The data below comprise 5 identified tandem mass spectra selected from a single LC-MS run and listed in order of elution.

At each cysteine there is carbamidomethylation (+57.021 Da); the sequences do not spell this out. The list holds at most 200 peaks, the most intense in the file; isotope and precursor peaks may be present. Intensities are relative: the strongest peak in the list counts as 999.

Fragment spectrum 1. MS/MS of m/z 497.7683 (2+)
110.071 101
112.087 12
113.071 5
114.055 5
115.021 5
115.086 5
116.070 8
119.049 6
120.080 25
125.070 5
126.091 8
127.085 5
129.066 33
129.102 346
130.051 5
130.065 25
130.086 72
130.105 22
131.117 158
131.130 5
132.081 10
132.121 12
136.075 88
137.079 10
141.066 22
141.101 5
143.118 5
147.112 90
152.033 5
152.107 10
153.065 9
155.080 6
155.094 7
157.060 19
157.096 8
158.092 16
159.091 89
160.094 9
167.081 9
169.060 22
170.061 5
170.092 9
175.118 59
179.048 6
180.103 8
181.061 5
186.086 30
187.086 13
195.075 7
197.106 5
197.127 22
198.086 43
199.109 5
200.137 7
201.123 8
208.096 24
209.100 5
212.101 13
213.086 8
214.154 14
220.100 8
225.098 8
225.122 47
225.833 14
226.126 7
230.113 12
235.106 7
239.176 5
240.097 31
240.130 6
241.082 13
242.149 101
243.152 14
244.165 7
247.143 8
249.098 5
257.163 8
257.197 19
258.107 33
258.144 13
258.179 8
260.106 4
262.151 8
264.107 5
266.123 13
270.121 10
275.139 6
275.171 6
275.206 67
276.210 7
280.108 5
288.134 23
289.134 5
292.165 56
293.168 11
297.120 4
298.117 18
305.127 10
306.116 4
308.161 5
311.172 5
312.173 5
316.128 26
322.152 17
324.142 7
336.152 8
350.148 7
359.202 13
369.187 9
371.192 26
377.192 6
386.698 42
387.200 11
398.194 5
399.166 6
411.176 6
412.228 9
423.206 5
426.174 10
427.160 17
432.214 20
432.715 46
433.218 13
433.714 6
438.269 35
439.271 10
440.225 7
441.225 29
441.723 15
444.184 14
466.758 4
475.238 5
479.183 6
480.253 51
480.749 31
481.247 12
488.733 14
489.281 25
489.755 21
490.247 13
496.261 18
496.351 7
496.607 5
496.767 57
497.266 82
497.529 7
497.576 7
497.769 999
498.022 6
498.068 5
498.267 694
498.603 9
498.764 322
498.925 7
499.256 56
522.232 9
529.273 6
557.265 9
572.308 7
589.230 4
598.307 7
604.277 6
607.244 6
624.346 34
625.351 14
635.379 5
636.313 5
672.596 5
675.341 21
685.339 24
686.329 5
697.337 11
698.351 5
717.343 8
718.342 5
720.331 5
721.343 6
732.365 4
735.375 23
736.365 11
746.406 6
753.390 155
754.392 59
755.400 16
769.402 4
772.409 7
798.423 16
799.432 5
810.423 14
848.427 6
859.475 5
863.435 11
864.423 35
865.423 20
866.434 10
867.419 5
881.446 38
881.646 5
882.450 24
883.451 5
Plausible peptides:
1. LQEWYKK, probability 99%
Peaks accounted for:
ion	m/z
y(1)-H2O	129.102
y(1)-NH3	130.086
immonium Y	136.075
immonium Y+i	137.079
y(1)	147.112
immonium W	159.091
immonium W+i	160.094
a(2)	214.154
b(2)-NH3	225.122
b(2)-NH3+i	226.126
b(2)	242.149
b(2)+i	243.152
y(2)-H2O	257.197
y(2)-NH3	258.179
y(2)	275.206
y(2)+i	276.210
b(3)	371.192
int QEW-H2O	426.174
y(6)-NH3^2	432.715
y(6)-NH3^2+i	433.218
y(3)	438.269
y(3)+i	439.271
y(6)^2	441.225
y(6)^2+i	441.723
int QEW	444.184
parent^2	497.769
parent^2+i	498.267
parent^2+2i	498.764
a(4)	529.273
b(4)	557.265
int QEWY	607.244
y(4)	624.346
y(4)+i	625.351
b(5)	720.331
y(5)-H2O	735.375
y(5)-NH3	736.365
y(5)	753.390
y(5)+i	754.392
y(5)+2i	755.400
b(6)	848.427
y(6)-H2O	863.435
y(6)-NH3	864.423
y(6)-NH3+i	865.423
y(6)-NH3+2i	866.434
y(6)	881.446
y(6)+i	882.450
y(6)+2i	883.451

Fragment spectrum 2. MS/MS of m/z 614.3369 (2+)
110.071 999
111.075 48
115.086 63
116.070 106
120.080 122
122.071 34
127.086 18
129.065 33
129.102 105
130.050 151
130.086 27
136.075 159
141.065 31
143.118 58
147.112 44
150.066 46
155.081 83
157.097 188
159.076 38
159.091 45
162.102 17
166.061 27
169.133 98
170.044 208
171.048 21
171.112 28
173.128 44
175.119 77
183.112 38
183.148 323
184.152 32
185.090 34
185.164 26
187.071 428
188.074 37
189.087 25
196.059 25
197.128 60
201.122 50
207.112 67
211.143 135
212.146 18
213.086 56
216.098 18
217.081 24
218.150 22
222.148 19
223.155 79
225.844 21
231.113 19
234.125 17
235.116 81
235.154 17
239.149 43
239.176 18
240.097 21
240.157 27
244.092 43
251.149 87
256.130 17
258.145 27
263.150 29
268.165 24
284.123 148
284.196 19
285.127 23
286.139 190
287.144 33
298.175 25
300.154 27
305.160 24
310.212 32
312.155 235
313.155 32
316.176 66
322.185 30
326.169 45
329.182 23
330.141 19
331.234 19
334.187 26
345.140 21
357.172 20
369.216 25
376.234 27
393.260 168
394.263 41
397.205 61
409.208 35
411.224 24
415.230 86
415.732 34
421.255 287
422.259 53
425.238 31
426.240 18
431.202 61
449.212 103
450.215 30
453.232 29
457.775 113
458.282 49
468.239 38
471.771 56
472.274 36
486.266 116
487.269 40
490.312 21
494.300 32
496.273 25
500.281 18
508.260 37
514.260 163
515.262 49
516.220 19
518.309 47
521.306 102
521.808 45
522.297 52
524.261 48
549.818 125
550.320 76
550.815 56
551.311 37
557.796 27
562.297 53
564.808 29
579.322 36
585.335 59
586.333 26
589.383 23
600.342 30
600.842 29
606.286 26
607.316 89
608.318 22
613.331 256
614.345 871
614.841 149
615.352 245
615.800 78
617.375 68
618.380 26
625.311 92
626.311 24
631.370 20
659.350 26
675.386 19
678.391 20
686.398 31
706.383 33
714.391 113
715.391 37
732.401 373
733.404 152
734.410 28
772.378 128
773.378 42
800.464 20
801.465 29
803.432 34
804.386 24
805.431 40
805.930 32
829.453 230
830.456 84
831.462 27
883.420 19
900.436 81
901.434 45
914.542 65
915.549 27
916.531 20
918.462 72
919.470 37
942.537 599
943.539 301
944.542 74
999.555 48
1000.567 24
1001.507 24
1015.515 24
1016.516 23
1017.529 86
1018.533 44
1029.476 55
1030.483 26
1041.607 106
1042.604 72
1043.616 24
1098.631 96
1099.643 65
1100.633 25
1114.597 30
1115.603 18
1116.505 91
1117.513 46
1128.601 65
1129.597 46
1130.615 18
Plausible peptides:
1. EGVLGLVHEFK, probability 95%
Peaks accounted for:
ion	m/z
immonium H	110.071
immonium H+i	111.075
immonium F	120.080
y(1)-H2O	129.102
y(1)-NH3	130.086
y(1)	147.112
a(2)	159.076
b(2)	187.071
b(2)+i	188.074
a(3)	258.145
int LGL	284.196
b(3)	286.139
b(3)+i	287.144
y(7)^2	415.230
y(7)^2+i	415.732
y(8)^2	471.771
y(8)^2+i	472.274
y(9)^2	521.306
y(9)^2+i	521.808
y(10)^2	549.818
y(10)^2+i	550.320
y(5)	659.350
y(7)	829.453
y(7)+i	830.456
y(7)+2i	831.462
y(8)	942.537
y(8)+i	943.539
y(8)+2i	944.542
y(9)	1041.607
y(9)+i	1042.604
y(9)+2i	1043.616
y(10)	1098.631
y(10)+i	1099.643

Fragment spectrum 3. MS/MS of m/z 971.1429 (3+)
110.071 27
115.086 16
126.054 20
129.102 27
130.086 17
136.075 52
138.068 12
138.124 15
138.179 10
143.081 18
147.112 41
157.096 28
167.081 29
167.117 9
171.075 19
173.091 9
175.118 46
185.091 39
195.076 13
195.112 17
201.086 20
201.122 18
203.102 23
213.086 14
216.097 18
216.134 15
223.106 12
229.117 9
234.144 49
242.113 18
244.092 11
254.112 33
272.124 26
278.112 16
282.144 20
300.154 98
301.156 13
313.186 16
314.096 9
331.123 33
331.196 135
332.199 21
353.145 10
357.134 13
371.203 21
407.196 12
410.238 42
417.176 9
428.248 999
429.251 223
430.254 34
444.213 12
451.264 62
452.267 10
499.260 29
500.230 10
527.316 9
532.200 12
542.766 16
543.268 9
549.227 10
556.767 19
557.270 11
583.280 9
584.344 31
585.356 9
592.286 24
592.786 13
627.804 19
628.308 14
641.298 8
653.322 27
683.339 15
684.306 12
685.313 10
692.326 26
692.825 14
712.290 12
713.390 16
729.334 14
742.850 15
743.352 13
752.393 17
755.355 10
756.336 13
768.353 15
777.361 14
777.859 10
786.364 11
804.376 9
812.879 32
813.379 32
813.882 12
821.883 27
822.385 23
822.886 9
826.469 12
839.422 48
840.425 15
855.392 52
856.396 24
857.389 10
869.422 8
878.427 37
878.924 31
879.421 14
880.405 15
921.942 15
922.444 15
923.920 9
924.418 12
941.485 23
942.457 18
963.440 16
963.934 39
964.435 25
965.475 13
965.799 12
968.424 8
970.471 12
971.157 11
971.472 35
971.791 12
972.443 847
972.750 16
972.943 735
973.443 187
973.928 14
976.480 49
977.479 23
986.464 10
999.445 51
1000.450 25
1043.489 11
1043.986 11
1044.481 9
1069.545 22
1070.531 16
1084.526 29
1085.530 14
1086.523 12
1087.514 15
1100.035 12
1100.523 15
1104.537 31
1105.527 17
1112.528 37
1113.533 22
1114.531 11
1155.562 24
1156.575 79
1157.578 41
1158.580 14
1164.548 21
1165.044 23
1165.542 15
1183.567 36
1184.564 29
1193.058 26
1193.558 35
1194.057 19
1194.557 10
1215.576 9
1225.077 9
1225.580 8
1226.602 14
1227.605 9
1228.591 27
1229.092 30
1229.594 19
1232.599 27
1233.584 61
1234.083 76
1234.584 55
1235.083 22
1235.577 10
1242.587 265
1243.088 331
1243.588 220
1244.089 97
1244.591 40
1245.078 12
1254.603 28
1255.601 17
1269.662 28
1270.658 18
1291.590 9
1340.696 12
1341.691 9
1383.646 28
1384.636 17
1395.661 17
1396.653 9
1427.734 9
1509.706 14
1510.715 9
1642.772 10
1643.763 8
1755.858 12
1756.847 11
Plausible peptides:
1. VDRQPSGDSGLAAETSAISQDLEGVPPSK, probability 99%
Peaks accounted for:
ion	m/z
int AA-CO	115.086
y(1)-H2O	129.102
y(1)-NH3	130.086
int AA	143.081
y(1)	147.112
y(3)-H2O^2	157.096
int PS-H2O	167.081
int PP-CO	167.117
int AE-CO	173.091
int PS	185.091
int PP	195.112
int AE	201.086
int IS	201.122
int SQ	216.097
y(2)-H2O	216.134
int DL	229.117
y(2)	234.144
int PSG	242.113
int QD	244.092
int AAE-H2O	254.112
int AAE	272.124
int PPS	282.144
int LEG	300.154
int LEG+i	301.156
y(3)-H2O	313.186
int SQD	331.123
y(3)	331.196
y(3)+i	332.199
b(3)	371.203
y(4)-H2O	410.238
y(4)	428.248
y(4)+i	429.251
y(4)+2i	430.254
b(4)	499.260
b(10)^2	500.230
y(5)	527.316
b(11)^2	556.767
b(11)^2+i	557.270
b(12)-H2O^2	583.280
y(6)	584.344
b(12)^2	592.286
b(12)^2+i	592.786
b(13)^2	627.804
b(13)^2+i	628.308
b(6)	683.339
b(14)^2	692.326
b(14)^2+i	692.825
b(15)^2	742.850
b(15)^2+i	743.352
b(16)-H2O^2	777.361
b(16)-H2O^2+i	777.859
b(16)^2	786.364
b(17)-H2O^2	812.879
b(17)-H2O^2+i	813.379
b(17)-H2O^2+2i	813.882
b(17)^2	821.883
b(17)^2+i	822.385
b(17)^2+2i	822.886
y(8)	826.469
b(8)	855.392
b(8)+i	856.396
b(18)-H2O^2	869.422
b(18)^2	878.427
b(18)^2+i	878.924
b(18)^2+2i	879.421
b(19)^2	921.942
b(19)^2+i	922.444
b(9)-H2O	924.418
y(9)	941.485
parent-NH3^3	965.475
b(10)	999.445
b(10)+i	1000.450
b(21)^2	1043.489
b(21)^2+i	1043.986
b(21)^2+2i	1044.481
y(10)	1069.545
b(22)^2	1100.035
b(11)	1112.528
b(11)+i	1113.533
b(11)+2i	1114.531
y(11)	1156.575
y(11)+i	1157.578
y(11)+2i	1158.580
b(23)^2	1164.548
b(23)^2+i	1165.044
b(23)^2+2i	1165.542
b(12)	1183.567
b(12)+i	1184.564
b(24)^2	1193.058
b(24)^2+i	1193.558
b(24)^2+2i	1194.057
b(24)^2+3i	1194.557
a(13)	1226.602
a(13)+i	1227.605
b(25)-H2O^2	1233.584
b(25)-H2O^2+i	1234.083
b(25)-H2O^2+2i	1234.584
b(25)-H2O^2+3i	1235.083
b(25)^2	1242.587
b(25)^2+i	1243.088
b(25)^2+2i	1243.588
b(25)^2+3i	1244.089
b(13)	1254.603
b(13)+i	1255.601
y(12)	1269.662
y(12)+i	1270.658
y(13)	1340.696
y(13)+i	1341.691
b(14)	1383.646
y(14)	1427.734
b(17)	1642.772
b(17)+i	1643.763
b(18)	1755.858
b(18)+i	1756.847

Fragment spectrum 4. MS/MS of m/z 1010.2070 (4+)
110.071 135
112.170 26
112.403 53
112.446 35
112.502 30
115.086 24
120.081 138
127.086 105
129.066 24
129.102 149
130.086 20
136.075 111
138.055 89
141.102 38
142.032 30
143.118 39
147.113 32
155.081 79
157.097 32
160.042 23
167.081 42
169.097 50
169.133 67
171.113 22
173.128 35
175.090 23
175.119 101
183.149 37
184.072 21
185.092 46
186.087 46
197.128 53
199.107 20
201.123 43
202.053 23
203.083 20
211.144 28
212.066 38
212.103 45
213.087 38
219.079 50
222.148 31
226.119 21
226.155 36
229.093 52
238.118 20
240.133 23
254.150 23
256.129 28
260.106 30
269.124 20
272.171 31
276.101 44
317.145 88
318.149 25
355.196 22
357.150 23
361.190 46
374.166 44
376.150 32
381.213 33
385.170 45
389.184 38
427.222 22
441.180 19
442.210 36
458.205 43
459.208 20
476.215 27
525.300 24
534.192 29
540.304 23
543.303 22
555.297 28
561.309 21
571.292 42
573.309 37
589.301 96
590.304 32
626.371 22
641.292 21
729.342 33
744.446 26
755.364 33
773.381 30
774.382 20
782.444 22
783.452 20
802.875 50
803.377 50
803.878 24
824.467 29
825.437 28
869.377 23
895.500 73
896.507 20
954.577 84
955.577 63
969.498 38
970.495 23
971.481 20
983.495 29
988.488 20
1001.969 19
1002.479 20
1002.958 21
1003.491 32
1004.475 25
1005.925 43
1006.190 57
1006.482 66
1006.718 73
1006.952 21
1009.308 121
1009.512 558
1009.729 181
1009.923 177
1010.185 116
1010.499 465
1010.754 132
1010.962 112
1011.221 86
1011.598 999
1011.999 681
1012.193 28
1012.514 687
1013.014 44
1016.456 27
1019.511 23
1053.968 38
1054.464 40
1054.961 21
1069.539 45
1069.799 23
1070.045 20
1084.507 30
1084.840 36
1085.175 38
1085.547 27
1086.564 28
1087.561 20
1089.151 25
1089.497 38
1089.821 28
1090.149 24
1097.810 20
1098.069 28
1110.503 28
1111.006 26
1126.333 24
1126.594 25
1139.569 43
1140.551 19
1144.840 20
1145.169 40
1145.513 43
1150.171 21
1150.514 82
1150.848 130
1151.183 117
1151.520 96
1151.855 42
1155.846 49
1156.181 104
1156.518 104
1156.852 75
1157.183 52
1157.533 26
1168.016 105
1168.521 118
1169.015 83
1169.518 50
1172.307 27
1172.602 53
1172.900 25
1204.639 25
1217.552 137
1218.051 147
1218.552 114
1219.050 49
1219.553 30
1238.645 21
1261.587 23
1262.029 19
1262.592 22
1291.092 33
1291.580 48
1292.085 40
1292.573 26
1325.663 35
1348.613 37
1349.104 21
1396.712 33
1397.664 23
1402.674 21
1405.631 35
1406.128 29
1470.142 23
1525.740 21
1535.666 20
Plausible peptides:
1. AM[Oxidation]GISIPSPVMENNFVDLTEDTEEPKKTDVAECGPGGS, probability 90%
Peaks accounted for:
ion	m/z
immonium F	120.081
b(2)-CH4SO	155.081
b(3)-CH4SO	212.103
b(2)	219.079
b(3)	276.101
y(4)	317.145
y(4)+i	318.149
a(4)	361.190
y(5)	374.166
b(4)	389.184
b(5)-H2O	458.205
b(5)-H2O+i	459.208
b(5)	476.215
b(6)-CH4SO	525.300
y(6)	534.192
a(6)	561.309
b(6)-H2O	571.292
b(6)	589.301
b(6)+i	590.304
b(8)-H2O	755.364
b(8)	773.381
b(8)+i	774.382
b(10)	969.498
b(10)+i	970.495
y(20)^2	1053.968
y(20)^2+i	1054.464
y(20)^2+2i	1054.961
y(30)^3	1089.151
y(21)^2	1110.503
y(21)^2+i	1111.006
y(32)^3	1150.514
y(32)^3+i	1150.848
y(32)^3+2i	1151.183
y(32)^3+3i	1151.520
y(22)^2	1168.016
y(22)^2+i	1168.521
y(22)^2+2i	1169.015
y(22)^2+3i	1169.518
y(23)^2	1217.552
y(23)^2+i	1218.051
y(23)^2+2i	1218.552
y(23)^2+3i	1219.050
y(24)^2	1291.092
y(14)	1402.674

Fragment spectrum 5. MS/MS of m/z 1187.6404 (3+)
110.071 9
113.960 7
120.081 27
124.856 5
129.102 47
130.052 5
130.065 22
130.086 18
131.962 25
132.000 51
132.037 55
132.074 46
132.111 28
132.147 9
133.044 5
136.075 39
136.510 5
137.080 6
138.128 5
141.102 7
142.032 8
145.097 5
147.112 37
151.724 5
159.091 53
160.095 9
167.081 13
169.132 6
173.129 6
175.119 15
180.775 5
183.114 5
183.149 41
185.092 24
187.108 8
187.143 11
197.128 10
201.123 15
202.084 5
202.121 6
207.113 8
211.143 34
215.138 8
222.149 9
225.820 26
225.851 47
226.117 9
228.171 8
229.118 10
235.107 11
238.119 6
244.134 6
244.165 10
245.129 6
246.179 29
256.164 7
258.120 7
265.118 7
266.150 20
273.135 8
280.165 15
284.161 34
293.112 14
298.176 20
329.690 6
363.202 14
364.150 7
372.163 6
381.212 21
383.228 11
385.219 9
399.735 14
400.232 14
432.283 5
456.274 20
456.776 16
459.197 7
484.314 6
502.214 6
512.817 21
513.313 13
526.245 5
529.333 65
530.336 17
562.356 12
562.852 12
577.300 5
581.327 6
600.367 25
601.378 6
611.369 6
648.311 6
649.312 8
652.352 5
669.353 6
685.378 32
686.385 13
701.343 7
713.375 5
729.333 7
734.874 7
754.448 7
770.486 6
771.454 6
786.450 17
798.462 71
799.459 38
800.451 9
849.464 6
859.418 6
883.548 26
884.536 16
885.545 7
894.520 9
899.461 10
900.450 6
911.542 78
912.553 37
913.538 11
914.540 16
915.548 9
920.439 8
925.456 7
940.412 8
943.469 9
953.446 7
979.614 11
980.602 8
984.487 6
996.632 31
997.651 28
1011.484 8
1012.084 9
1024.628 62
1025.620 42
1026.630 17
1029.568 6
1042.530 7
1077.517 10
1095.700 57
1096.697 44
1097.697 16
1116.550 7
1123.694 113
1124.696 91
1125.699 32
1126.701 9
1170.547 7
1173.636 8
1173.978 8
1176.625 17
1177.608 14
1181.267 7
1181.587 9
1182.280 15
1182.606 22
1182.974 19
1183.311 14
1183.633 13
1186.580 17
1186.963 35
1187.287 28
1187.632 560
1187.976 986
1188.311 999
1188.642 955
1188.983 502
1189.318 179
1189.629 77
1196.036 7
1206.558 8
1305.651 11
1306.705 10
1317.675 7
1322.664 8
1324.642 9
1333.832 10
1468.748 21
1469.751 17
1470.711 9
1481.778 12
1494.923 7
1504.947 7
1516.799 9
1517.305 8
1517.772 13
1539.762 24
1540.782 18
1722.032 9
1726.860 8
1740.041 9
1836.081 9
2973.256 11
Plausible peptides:
1. RINGPFLIIVPLSTLSNWAYEFDKWAPSVVK, probability 99%
Peaks accounted for:
ion	m/z
immonium F	120.081
y(1)-H2O	129.102
y(1)-NH3	130.086
immonium Y	136.075
immonium Y+i	137.080
y(1)	147.112
immonium W	159.091
immonium W+i	160.095
int PS-H2O	167.081
int VP-CO	169.132
y(3)^2	173.129
int LS-H2O	183.114
int PL-CO	183.149
int PS	185.092
int SV	187.108
int TL-CO	187.143
int VP	197.128
int LS	201.123
int AY-CO	207.113
int PL	211.143
int TL	215.138
y(2)-H2O	228.171
int AY	235.107
int PF	245.129
y(2)	246.179
y(5)-H2O^2	256.164
int YE-CO	265.118
int PSV-H2O	266.150
int PLS-H2O	280.165
int PSV	284.161
int YE	293.112
int PLS	298.176
int AYE	364.150
int NWA	372.163
int PSVV	383.228
y(7)-NH3^2	385.219
b(7)^2	399.735
b(7)^2+i	400.232
y(4)	432.283
b(8)^2	456.274
b(8)^2+i	456.776
int SNWA	459.197
b(9)^2	512.817
y(5)	529.333
y(5)+i	530.336
b(10)^2	562.356
y(6)	600.367
b(6)	685.378
b(6)+i	686.385
y(12)^2	734.874
y(7)	786.450
b(7)	798.462
b(7)+i	799.459
a(8)	883.548
b(8)-NH3	894.520
b(8)	911.542
b(8)+i	912.553
y(8)	914.540
y(8)+i	915.548
y(15)^2	920.439
a(9)	996.632
b(9)	1024.628
y(9)	1029.568
a(10)	1095.700
a(10)+i	1096.697
a(10)+2i	1097.697
b(10)	1123.694
b(10)+i	1124.696
b(10)+2i	1125.699
b(10)+3i	1126.701
y(10)	1176.625
b(12)	1333.832
y(12)	1468.748
y(12)+i	1469.751
b(26)^2	1516.799
b(26)^2+i	1517.305
y(13)	1539.762
b(16)	1722.032
b(17)	1836.081

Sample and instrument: organism=Homo sapiens. Structural study of the recombinant 13-subunit human PBAF chromatin remodeling complex bound to an in vitro acetylated nucleosome in the ADP-BeF3 state. Cross-linking mass spectrometry of the PBAF-nucleosome complex supported cryo-EM model building; the three runs are repeat injections of one cross-linked sample. Sample conditions: strain: Expi293F; material: purified recombinant PBAF complex bound to acetylated nucleosome; treatment: DSS cross-linking with ADP-BeF3. Digestion of the proteins employed trypsin. The instrument in this experiment was Q Exactive; ions were fragmented by HCD.